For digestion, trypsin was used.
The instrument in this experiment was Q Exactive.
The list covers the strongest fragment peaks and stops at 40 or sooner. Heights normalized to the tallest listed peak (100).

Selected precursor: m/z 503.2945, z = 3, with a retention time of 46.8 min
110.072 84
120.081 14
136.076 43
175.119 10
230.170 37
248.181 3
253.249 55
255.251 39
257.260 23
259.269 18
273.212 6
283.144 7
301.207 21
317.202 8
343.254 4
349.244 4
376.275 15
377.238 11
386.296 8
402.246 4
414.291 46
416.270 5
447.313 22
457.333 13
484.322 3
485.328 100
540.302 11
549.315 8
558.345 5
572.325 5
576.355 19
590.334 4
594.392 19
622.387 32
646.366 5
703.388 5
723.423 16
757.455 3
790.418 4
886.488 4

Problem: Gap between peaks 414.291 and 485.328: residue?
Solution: A gap of 71.037 fits alanine (A), residue mass 71.037.

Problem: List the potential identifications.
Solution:
1) (+229.16)-ALAHYFEAK(+229.16), confident, 99%

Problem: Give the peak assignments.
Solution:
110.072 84 immonium H
120.081 14 immonium F
136.076 43 immonium Y
175.119 10 ?
230.170 37 intact tag
248.181 3 ?
253.249 55 ?
255.251 39 ?
257.260 23 ?
259.269 18 ?
273.212 6 a1
283.144 7 ?
301.207 21 b1
317.202 8 ?
343.254 4 ?
349.244 4 ?
376.275 15 y1
377.238 11 ?
386.296 8 a2
402.246 4 ?
414.291 46 b2
416.270 5 ?
447.313 22 y2
457.333 13 a3
484.322 3 ?
485.328 100 b3
540.302 11 ?
549.315 8 ?
558.345 5 y3-H2O
572.325 5 ?
576.355 19 y3
590.334 4 ?
594.392 19 a4
622.387 32 b4
646.366 5 ?
703.388 5 ?
723.423 16 y4
757.455 3 ?
790.418 4 ?
886.488 4 y5

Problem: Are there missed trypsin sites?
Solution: None were missed.

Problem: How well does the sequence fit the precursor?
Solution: Calc. m/z 503.2940, error +1.1 ppm.

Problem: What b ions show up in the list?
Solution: b1, b2, b3 and b4.

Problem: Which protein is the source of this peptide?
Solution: AAA+ ATPase domain-containing protein (KIW84_070795, A0A9D4VH48, Pisum sativum), residues 126 to 134 (not unique: other genes encoding it, 1).